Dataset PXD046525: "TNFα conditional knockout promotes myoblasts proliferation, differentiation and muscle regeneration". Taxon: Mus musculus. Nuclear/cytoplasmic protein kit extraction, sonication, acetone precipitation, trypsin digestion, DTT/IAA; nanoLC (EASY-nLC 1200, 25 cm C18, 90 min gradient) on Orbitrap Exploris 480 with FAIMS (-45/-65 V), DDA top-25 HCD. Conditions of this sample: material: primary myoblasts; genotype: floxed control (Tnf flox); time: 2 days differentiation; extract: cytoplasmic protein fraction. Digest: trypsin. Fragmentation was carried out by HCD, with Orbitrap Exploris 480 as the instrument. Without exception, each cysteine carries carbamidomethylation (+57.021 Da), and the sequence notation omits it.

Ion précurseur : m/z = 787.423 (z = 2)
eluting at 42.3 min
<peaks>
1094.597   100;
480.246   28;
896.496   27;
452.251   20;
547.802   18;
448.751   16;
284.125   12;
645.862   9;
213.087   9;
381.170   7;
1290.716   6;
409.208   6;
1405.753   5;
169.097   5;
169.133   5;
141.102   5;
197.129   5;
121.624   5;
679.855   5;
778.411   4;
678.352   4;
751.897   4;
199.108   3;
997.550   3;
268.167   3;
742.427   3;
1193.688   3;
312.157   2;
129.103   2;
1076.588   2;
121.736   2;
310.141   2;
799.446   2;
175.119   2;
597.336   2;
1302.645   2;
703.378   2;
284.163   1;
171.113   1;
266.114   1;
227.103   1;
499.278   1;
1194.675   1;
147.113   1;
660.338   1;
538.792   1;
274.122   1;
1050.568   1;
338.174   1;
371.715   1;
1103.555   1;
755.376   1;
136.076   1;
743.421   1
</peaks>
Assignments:
175.12  y1 +R
742.43  y7
799.45  y8 +G
896.50  y9 +P
448.75  y9 2+
997.55  y10 +T
499.28  y10 2+
1094.60  y11 +P
547.80  y11 2+
597.34  y12 2+ +V
1290.72  y13 +P
645.86  y13 2+
1405.75  y14 +D
703.38  y14 2+
751.90  y15 2+ +P
169.10  b2 +AP
284.13  b3 +D
480.25  b5 +PV
678.35  b7 +PT
1076.59  y11-H2O
538.79  y11-H2O 2+
266.11  b3-H2O
660.34  b7-H2O
141.10  a2
452.25  a5
778.41  precursor-H2O 2+
169.13  internal-PV-CO
171.11  internal-PT-CO
197.13  internal-PV
199.11  internal-PT
213.09  internal-PD
310.14  internal-PDP
312.16  internal-DPV
409.21  internal-PDPV
Suggested sequence: APDPVPTPGPASAQLR
Estimated probability: 99%
Chemical formula: C69H112N20O22; Cleavages seen: 10 of 15; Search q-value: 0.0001; From protein: Acyl-CoA (8-3)-desaturase (Fads1, Q920L1); Protein positions: 2-17